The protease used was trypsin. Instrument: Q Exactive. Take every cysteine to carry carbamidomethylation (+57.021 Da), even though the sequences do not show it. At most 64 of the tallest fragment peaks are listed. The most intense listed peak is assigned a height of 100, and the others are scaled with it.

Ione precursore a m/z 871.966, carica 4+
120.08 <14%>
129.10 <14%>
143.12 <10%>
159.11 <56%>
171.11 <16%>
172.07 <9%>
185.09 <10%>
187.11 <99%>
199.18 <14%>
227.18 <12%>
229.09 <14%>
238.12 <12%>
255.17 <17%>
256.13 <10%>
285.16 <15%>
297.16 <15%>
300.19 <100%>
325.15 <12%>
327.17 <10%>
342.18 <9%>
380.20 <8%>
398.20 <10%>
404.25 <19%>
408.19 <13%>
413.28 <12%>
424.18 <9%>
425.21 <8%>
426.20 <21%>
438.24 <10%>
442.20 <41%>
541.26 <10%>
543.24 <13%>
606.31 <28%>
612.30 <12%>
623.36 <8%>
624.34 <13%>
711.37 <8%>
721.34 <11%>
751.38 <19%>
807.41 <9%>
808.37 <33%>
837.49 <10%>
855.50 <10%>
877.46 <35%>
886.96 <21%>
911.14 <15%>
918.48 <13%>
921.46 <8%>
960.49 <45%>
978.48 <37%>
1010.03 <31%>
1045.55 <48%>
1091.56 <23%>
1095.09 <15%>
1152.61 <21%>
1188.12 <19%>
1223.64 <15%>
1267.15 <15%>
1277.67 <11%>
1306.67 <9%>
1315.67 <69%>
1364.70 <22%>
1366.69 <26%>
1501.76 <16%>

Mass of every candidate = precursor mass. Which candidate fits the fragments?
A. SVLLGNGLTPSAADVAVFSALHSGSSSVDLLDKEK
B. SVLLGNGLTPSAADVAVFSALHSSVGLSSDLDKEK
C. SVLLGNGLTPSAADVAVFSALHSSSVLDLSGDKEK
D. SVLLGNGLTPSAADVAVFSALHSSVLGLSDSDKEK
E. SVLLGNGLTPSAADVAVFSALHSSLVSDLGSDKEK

D

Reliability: firm, 99%
Matched peaks:
300.19	b3
187.11	b2
1315.67	y26++
159.11	a2
1045.55	y20++
960.49	y18++
442.20	internal PSAAD
978.48	y9
877.46	y26+++
808.37	y7
1010.03	y19++
606.31	y5
1091.56	y10
1364.70	y13
886.96	y17++
1152.61	y22++
404.25	y3
1188.12	y23++
751.38	y14++
171.11	internal LG
1501.76	y14
911.14	y27+++
1267.15	y25++
1223.64	y24++
285.16	internal LGN
1095.09	y21++
120.08	Imm-F
199.18	internal LL-CO
229.09	internal GNG
129.10	y1-H2O
624.34	b7-NH3
227.18	internal LL
413.28	b4
238.12	internal PSA-H2O
1277.67	y12
721.34	y6
855.50	b9
185.09	internal PS
256.13	internal PSA
837.49	b9-H2O
327.17	internal PSAA
541.26	internal PSAADV
143.12	internal LG-CO
172.07	internal GN
342.18	internal LGNG
1306.67	y26-H2O++
921.46	y8
425.21	internal LHSS
623.36	b7-H2O